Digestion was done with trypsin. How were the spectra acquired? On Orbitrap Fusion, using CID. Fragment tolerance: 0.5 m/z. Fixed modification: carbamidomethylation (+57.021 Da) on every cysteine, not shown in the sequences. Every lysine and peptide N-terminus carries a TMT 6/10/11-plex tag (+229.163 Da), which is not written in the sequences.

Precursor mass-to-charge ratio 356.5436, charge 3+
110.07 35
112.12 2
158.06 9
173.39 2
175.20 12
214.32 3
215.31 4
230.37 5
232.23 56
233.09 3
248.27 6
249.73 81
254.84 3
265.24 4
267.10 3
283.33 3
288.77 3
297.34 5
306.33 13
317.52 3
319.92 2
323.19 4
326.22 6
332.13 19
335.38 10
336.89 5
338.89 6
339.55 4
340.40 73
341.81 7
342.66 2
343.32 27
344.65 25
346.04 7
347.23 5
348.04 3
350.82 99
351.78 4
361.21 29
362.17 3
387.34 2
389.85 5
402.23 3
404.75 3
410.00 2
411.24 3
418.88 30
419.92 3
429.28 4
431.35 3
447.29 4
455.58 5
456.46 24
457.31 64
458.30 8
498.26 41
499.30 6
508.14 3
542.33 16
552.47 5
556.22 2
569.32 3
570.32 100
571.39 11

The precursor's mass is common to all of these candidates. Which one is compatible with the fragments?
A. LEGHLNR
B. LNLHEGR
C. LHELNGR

B; LNLHEGR. Compare the matched b and y ions: 6 for A, 11 for B and 9 for C.

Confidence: 99%
Fragment annotation: 175.20: y1, 232.23: y2, 361.21: y3, 498.26: y4, 249.73: y4++, 306.33: y5++, 343.32: b1, 457.31: b2, 570.32: b3, 418.88: b5++, 158.06: y1-NH3, 429.28: a2, 542.33: a3, 350.82: parent-H2O+++, 110.07: Imm-H, 362.17: y3 isotope, 458.30: b2 isotope, 499.30: y4 isotope, 571.39: b3 isotope